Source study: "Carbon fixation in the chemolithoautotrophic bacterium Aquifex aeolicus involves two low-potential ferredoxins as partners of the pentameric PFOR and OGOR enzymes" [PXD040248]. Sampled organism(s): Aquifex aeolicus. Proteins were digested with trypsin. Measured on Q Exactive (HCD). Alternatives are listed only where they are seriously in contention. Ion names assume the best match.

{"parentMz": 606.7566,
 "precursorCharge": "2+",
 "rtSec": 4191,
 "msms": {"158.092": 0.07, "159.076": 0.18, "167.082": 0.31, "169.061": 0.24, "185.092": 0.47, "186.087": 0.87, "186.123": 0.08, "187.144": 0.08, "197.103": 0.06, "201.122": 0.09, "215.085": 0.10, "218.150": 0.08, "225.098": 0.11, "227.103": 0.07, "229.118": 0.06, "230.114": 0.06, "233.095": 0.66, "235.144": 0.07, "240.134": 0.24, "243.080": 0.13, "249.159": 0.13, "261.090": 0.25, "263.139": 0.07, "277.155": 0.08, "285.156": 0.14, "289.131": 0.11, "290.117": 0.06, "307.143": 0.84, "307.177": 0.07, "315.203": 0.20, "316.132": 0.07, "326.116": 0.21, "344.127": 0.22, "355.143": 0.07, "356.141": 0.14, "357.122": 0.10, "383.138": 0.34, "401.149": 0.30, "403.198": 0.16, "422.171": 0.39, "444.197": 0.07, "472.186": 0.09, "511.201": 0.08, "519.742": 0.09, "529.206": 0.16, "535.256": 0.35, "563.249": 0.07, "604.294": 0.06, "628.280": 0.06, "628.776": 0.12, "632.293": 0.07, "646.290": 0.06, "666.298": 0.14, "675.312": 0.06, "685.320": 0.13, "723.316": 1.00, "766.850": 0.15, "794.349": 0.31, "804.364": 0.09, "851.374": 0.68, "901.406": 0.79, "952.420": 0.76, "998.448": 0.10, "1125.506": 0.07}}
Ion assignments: y(6) = 723.316, y(2) = 307.143, y(9) = 952.420, y(8) = 851.374, a(2) = 233.095, y(3) = 422.171, y(4) = 535.256, y(7) = 794.349, b(4)-H2O = 401.149, b(2) = 261.090, b(3)-H2O = 344.127, internal TG = 159.076, b(6)-H2O = 529.206, y(5) = 666.298, b(2)-H2O = 243.080, y(2)-H2O = 289.131, b(5)-H2O = 472.186, internal LD-CO = 201.122, y(2)-NH3 = 290.117, internal LD = 229.118, internal TGA = 230.114
Top candidate: EMTGAGMLDC[Carbamidomethyl]K - 99%
Modifications: carbamidomethylation on C10
Formula: C47H81N13O18S3
Explained intensity: 51%
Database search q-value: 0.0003
Protein: Elongation factor Ts (tsf, O66930)
Species: Aquifex aeolicus
Neutral mass: 1211.499 Da
Order not shown by the fragments: E1-M2, C10-K11
Apparently also in the isolation window: ANVYLMSHPEEAC[Carbamidomethyl]PAK/3 at m/z 606.28, with b(2) = 186.087, y(2) = 218.150, b(3) = 285.156, y(3) = 315.203, y(6) = 675.312, y(8) = 901.406